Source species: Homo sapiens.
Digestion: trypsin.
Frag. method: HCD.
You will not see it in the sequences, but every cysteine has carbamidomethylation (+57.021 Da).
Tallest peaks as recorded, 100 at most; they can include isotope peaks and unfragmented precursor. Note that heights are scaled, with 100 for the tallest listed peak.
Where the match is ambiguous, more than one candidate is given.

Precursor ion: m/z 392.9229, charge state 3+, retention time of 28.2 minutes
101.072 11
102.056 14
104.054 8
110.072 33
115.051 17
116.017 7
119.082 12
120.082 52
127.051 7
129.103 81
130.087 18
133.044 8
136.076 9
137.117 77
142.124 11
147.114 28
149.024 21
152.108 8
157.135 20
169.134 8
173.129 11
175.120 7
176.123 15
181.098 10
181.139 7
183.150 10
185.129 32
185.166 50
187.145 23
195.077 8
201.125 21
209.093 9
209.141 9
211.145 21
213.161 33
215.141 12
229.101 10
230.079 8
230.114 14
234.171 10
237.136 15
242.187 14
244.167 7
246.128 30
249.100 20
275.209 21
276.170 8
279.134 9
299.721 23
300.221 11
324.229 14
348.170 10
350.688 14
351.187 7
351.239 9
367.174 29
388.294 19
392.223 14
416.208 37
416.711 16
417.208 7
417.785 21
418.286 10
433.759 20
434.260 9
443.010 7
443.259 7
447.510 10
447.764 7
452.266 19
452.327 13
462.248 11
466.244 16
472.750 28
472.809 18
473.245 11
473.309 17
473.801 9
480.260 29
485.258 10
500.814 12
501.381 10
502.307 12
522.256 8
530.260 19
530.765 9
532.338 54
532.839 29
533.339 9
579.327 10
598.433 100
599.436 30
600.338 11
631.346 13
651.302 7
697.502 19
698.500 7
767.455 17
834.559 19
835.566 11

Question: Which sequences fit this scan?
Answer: LTQHVPLLKK - almost certain

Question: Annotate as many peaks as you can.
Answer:
* 598.43 = y5
* 129.10 = y1-H2O
* 532.34 = y9++
* 110.07 = immonium H
* 599.44 = y5 isotope
* 367.17 = internal TQH
* 480.26 = b4
* 532.84 = y9++ isotope
* 147.11 = y1
* 187.15 = a2
* 299.72 = y5++
* 275.21 = y2
* 417.79 = y7++
* 834.56 = y7
* 388.29 = y3
* 697.50 = y6
* 452.27 = a4
* 130.09 = y1-NH3
* 466.24 = internal TQHV
* 324.23 = internal PLL
* 452.33 = internal PLLK
* 215.14 = b2
* 835.57 = y7 isotope
* 101.07 = immonium Q
* 300.22 = y5++ isotope
* 462.25 = b4-H2O
* 579.33 = b5
* 501.38 = y4
* 418.29 = y7++ isotope
* 533.34 = y9++ 2nd isotope
* 698.50 = y6 isotope

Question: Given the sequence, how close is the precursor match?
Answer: Calc. m/z 392.9203, error +6.7 ppm.

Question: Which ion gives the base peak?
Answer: Peak at m/z 598.433, assigned y5: the last 5 residues (PLLKK), charge 1+.